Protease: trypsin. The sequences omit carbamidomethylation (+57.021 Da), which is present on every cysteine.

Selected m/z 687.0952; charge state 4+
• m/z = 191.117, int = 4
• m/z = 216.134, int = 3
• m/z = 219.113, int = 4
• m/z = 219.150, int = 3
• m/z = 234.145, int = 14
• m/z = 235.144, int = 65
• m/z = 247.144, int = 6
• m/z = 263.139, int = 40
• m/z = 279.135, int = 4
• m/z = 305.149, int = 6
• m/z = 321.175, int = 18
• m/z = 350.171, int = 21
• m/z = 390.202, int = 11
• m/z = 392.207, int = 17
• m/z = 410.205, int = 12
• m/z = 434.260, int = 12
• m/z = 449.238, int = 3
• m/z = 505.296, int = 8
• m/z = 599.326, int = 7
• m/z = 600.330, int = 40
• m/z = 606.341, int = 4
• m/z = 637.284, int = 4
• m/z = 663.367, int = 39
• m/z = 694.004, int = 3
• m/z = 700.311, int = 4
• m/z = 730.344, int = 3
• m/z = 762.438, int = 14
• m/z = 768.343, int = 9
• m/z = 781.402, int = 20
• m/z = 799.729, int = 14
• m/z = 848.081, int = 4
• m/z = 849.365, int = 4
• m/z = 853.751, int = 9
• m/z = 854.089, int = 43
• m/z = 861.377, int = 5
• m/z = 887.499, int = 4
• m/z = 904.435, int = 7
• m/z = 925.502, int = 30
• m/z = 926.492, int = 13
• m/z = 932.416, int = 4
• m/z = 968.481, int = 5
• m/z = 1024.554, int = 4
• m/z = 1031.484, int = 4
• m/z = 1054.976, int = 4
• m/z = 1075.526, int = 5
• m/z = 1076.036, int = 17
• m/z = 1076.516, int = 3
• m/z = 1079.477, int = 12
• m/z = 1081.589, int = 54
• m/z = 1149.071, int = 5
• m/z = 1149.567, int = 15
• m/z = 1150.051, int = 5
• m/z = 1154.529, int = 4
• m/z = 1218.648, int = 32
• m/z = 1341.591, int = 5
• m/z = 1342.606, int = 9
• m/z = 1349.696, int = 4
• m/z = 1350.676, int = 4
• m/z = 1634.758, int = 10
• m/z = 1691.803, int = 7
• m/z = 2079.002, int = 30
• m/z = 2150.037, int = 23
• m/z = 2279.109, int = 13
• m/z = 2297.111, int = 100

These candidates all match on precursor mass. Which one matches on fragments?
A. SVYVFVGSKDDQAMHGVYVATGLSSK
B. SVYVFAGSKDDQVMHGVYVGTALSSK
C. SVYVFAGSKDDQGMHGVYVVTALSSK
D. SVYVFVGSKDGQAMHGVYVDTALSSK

B fits best. How many b and y ions match? 17 for A, 20 for B, 13 for C and 12 for D.

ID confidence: 0.99
Labelled peaks:
191.117	int FA-28
216.134	y2-18
219.113	int FA
219.150	int VF-28
234.145	y2
235.144	int VY-28
247.144	int VF
263.139	int VY
321.175	y3
350.171	b3
410.205	int YVF
434.260	y4
449.238	b4
505.296	y5
606.341	y6
663.367	y7
762.438	y8
853.751	y24^3+
925.502	y9
1024.554	y10
1031.484	y20-17^2+
1075.526	y21^2+
1081.589	y11
1149.071	y22^2+
1218.648	y12
1349.696	y13
2079.002	y20
2150.037	y21
2279.109	y22-18
2297.111	y22